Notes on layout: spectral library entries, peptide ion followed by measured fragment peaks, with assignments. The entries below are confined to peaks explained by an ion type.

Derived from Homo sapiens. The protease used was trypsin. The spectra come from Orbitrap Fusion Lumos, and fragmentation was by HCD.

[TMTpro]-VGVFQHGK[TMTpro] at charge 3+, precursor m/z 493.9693
110.071 | 0.515 "immonium H"; 120.081 | 0.433 "immonium F"; 276.134 | 0.056 "internal FQ"; 305.214 | 0.080 "cleaved tag"; 323.204 | 0.371 "y3++"; 376.288 | 0.055 "a1"; 378.720 | 0.082 "y4-NH3++"; 404.283 | 0.193 "b1"
451.320 | 0.163 "y1"; 461.305 | 0.418 "b2"; 488.294 | 0.057 "precursor-NH3+++"; 508.342 | 1.000 "y2"; 532.378 | 0.199 "a3"; 560.373 | 0.876 "b3"; 645.400 | 0.405 "y3"; 679.446 | 0.099 "a4"
707.441 | 0.479 "b4"; 756.433 | 0.071 "y4-NH3"; 773.459 | 0.038 "y4"; 807.505 | 0.082 "a5"; 835.500 | 0.371 "b5"; 920.526 | 0.056 "y5"
Assignment confidence: high

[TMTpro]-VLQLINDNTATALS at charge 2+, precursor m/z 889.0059
313.114 | 0.074 "internal DNT-H2O"; 331.124 | 0.073 "internal DNT"; 404.283 | 0.295 "b1"; 445.168 | 0.098 "internal NDNT"; 517.367 | 0.258 "b2"; 645.426 | 0.715 "b3"; 730.514 | 0.081 "a4"; 758.510 | 1.000 "b4"
871.594 | 0.972 "b5"; 985.638 | 0.324 "b6"; 1100.664 | 0.290 "b7"; 1214.705 | 0.162 "b8"
Assignment confidence: high